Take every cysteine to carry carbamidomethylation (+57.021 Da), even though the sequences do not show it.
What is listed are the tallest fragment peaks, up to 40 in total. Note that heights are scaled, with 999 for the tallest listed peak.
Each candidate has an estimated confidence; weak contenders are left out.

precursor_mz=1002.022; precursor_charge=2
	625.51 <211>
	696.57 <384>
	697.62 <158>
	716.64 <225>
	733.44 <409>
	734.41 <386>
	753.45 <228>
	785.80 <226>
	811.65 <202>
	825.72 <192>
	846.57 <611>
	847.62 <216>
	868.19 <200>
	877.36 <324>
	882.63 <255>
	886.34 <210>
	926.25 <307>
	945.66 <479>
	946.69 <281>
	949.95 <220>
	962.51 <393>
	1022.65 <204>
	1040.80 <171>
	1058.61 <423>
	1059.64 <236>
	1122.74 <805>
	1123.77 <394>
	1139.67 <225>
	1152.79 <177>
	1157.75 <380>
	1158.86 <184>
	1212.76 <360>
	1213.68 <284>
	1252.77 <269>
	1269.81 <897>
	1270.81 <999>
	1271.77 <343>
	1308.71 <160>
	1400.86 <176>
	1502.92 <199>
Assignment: VTLSTTMGPGLVIDQGSLDV (90%)
Molecular formula: C86H147N21O31S
Monoisotopic mass: 2002.0293 Da
Bonds covered: 5 of 19
Stretches of unproven order: V1-T6, P9-V12, D14-V20
Annotated peaks:
	625.51 <211> "?"
	696.57 <384> "?"
	697.62 <158> "?"
	716.64 <225> "?"
	733.44 <409> "y7"
	734.41 <386> "?"
	753.45 <228> "?"
	785.80 <226> "?"
	811.65 <202> "?"
	825.72 <192> "?"
	846.57 <611> "y8"
	847.62 <216> "y8 13C"
	868.19 <200> "?"
	877.36 <324> "?"
	882.63 <255> "?"
	886.34 <210> "?"
	926.25 <307> "?"
	945.66 <479> "y9 or b10"
	946.69 <281> "?"
	949.95 <220> "?"
	962.51 <393> "?"
	1022.65 <204> "?"
	1040.80 <171> "?"
	1058.61 <423> "y10 or b11"
	1059.64 <236> "?"
	1122.74 <805> "?"
	1123.77 <394> "?"
	1139.67 <225> "b12-18"
	1152.79 <177> "?"
	1157.75 <380> "b12"
	1158.86 <184> "b12 13C"
	1212.76 <360> "y12"
	1213.68 <284> "y12 13C"
	1252.77 <269> "b13-18 or y13-17"
	1269.81 <897> "y13"
	1270.81 <999> "b13"
	1271.77 <343> "b13 13C"
	1308.71 <160> "?"
	1400.86 <176> "y14"
	1502.92 <199> "?"

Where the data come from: Enzyme used for proteolysis: trypsin. For these measurements the instrument was LTQ Orbitrap Velos. Fragment m/z values are accurate only to about 0.5.